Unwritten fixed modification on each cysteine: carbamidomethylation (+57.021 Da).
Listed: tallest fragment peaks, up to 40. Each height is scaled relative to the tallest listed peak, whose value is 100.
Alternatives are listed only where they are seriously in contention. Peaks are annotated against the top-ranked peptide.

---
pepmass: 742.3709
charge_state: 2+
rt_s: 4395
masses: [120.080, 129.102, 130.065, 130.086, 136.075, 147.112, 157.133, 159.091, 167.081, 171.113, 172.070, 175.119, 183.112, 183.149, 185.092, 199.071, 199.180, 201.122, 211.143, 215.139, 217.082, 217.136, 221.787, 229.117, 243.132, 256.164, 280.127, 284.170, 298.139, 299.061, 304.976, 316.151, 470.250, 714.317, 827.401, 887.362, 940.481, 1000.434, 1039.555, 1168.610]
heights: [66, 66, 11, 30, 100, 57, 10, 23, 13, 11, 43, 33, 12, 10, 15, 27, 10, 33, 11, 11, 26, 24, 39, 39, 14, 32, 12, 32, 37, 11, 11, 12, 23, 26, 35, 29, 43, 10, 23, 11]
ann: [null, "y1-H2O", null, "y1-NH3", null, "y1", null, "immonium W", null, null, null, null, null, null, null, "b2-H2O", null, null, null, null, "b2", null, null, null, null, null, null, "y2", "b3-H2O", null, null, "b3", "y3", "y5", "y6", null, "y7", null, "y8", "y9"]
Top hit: ESVEVLLEDWHK, confident
Modified residues: none
Calculated mass: 1482.7355 Da
Precursor mass error: -5.5 ppm
Share of listed intensity explained: 44%
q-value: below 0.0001
From protein: Nesprin-2 (Syne2, Q6ZWQ0)
Species: Mus musculus
Precursor neutral mass: 1482.727 Da

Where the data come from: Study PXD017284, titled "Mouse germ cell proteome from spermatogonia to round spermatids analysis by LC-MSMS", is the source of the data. Sample: Mus musculus. Sample conditions: material: male germ cells; fraction: fraction 1. Cleaved with trypsin. Fragment spectra were generated by HCD and measured on Q Exactive HF.